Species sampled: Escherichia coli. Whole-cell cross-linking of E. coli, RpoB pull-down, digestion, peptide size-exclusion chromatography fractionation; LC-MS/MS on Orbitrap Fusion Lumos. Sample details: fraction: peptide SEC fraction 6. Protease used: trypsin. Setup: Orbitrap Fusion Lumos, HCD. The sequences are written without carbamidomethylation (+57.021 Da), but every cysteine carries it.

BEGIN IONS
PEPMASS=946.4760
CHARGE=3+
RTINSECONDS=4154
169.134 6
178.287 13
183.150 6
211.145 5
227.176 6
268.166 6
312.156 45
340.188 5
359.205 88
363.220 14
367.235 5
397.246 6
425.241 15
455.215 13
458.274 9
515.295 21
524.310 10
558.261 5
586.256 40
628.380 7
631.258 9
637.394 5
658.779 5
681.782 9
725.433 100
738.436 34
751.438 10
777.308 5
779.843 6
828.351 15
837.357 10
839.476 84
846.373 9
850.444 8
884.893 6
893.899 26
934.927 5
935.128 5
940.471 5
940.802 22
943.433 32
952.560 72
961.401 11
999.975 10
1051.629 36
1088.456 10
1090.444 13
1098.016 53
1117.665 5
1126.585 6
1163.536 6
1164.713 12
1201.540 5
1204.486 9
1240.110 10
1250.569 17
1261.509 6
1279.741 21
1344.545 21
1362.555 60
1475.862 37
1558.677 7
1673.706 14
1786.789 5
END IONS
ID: PIEDMPYDENGTPVDIVLNPLGVPSR 0.99
Mods: none
Formula: C125H197N31O42S
Calculated mass: 2836.3953 Da
Mass error: +3.8 ppm
Share of listed intensity explained: 75%
Cleavages seen: 20 of 25
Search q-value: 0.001
Species: Escherichia coli
Identified fragments: 183.150 -> a2 | 211.145 -> b2 | 268.166 -> PLG internal | 312.156 -> PVD internal | 340.188 -> b3 | 359.205 -> y3 | 363.220 -> y7(2+) | 367.235 -> PLGV internal | 425.241 -> PVDI internal | 455.215 -> b4 | 458.274 -> y4 | 515.295 -> y5 | 524.310 -> PVDIV internal | 558.261 -> a5 | 586.256 -> b5 | 628.380 -> y6 | 637.394 -> PVDIVL internal | 725.433 -> y7 | 738.436 -> y14(2+) | 839.476 -> y8 | 846.373 -> b7 | 940.471 -> precursor-H2O(3+) | 940.802 -> precursor-NH3(3+) | 952.560 -> y9 | 961.401 -> b8 | 1051.629 -> y10 | 1090.444 -> b9 | 1126.585 -> y21(2+) | 1164.713 -> y11 | 1204.486 -> b10 | 1261.509 -> b11 | 1279.741 -> y12 | 1344.545 -> b12-H2O | 1362.555 -> b12 | 1475.862 -> y14 | 1558.677 -> b14 | 1673.706 -> b15 | 1786.789 -> b16